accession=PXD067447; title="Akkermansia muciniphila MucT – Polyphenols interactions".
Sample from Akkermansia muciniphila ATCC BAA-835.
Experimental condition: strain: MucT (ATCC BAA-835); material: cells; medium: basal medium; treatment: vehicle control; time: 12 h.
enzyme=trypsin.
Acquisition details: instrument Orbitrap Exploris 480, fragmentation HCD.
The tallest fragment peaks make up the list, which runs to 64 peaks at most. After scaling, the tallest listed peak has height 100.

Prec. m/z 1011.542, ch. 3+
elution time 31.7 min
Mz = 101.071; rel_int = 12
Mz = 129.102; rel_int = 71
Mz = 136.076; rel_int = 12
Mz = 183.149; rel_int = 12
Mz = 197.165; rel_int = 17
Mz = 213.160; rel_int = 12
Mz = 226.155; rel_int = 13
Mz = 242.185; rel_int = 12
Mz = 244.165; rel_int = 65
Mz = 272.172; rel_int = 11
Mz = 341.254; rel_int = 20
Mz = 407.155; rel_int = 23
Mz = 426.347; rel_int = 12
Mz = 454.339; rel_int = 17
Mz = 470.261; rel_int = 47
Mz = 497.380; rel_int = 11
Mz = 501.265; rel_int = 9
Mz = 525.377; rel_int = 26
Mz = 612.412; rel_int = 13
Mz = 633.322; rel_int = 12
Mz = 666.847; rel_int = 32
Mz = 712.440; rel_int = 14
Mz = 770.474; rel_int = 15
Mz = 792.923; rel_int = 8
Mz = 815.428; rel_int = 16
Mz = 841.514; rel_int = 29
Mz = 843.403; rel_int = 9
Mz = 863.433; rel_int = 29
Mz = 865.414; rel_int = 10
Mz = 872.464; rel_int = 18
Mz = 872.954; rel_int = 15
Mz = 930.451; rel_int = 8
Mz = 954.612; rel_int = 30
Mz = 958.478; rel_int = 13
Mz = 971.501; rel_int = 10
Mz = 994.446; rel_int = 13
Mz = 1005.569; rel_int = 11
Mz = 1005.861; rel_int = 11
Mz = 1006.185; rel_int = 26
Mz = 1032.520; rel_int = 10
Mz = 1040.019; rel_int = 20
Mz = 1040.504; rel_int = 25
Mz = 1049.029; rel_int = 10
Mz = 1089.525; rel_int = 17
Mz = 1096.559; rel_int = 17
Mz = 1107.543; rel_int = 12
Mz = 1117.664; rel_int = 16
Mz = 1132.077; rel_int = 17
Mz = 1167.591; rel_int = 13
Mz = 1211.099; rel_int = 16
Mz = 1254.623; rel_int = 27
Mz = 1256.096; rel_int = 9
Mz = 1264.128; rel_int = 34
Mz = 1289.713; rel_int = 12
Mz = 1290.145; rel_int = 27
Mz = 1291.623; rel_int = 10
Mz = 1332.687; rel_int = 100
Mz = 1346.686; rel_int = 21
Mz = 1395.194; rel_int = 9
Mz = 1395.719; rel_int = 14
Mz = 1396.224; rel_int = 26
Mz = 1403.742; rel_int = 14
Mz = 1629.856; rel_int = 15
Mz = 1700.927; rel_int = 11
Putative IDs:
  KIVLASSAAIYGDNPTVPKLETMYPEPK (confident)
PTMs: none
Formula: C138H222N32O42S
Calculated mass: 3031.5940 Da
Protein match: NAD-dependent epimerase/dehydratase (Amuc_0029, B2UL87)
Residues the ladder does not order: K1-I2, G12-D13, P15-V17, P18-K19, T22-M23, P25-E26, P27-K28
Fragment matches:
mz,ion
129.102,y1-H2O
136.076,Imm-Y
213.160,int IV
226.155,y2-H2O
242.185,b2
244.165,y2
341.254,b3
426.347,a4
454.339,b4
470.261,y4
497.380,a5
525.377,b5
612.412,b6
633.322,y5
666.847,y11++
770.474,b8
792.923,b16-NH3++
815.428,y14++
841.514,b9
865.414,y7
872.464,y15++
954.612,b10
958.478,y17++
994.446,y8
1005.861,precursor-NH3+++
1040.019,y18++
1089.525,y9-H2O
1096.559,y19++
1107.543,y9
1117.664,b11
1132.077,y20++
1167.591,y21++
1211.099,y22++
1254.623,y23++
1289.713,b13
1290.145,y24++
1332.687,y11
1346.686,y25++
1396.224,y26++
1403.742,b14
1629.856,y14
1700.927,b17